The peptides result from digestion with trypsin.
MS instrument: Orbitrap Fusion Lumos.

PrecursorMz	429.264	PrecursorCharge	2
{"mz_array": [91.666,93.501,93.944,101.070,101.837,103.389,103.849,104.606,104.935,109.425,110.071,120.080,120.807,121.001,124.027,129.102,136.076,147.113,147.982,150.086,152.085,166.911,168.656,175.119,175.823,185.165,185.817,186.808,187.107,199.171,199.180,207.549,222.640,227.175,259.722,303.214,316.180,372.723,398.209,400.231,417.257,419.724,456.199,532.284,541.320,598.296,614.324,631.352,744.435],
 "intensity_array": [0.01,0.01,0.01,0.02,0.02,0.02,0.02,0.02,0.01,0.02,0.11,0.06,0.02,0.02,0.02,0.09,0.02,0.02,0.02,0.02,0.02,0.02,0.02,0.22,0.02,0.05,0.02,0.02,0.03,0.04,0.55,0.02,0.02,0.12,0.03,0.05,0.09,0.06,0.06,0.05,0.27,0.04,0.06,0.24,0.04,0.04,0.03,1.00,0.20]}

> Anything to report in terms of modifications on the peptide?
No, none.

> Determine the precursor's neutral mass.
856.513 Da = 2 × (m/z − 1.00728).

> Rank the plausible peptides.
IIVDNKR
ID confidence: very strong

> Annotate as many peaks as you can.
631.352,y5+
199.180,a2+
417.257,y3+
532.284,y4+
175.119,y1+
744.435,y6+
227.175,b2+
316.180,y5++
372.723,y6++
400.231,y3-NH3+
303.214,y2+
614.324,y5-NH3+

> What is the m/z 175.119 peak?
That's y1+ at m/z 175.119, in other words the last residue (R), charge 1+.

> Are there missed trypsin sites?
n = 1; after K6.

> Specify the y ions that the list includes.
y1, y2, y3, y4, y5 and y6.